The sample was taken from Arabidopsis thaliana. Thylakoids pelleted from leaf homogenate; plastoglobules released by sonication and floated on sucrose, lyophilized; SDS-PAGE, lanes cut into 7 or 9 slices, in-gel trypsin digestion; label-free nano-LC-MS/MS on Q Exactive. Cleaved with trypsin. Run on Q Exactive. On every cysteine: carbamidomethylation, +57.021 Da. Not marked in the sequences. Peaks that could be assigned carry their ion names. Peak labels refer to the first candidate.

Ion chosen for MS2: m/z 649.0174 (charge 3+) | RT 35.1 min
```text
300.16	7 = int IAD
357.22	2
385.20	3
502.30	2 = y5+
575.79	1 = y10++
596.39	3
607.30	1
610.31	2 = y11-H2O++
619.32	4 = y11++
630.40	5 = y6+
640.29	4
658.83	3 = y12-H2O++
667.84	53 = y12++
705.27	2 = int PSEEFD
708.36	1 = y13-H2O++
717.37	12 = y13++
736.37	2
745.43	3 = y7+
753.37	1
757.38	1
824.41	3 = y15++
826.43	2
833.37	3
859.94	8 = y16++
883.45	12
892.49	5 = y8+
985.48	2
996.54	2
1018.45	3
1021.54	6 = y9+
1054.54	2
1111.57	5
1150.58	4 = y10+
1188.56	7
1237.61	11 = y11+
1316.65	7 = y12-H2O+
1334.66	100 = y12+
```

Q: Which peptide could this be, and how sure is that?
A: IIADVVPSEEFDKNAGIK
Chance of being right: 99%

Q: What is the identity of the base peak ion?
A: The ion at m/z 1334.66 is y12+, corresponding to the last 12 residues (PSEEFDKNAGIK), charge 1+.

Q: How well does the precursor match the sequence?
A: The m/z should be 649.0141 in theory, so the error is +5.1 ppm.

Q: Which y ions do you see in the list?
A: y5, y6, y7, y8, y9, y10, y11, y12, y13, y15 and y16.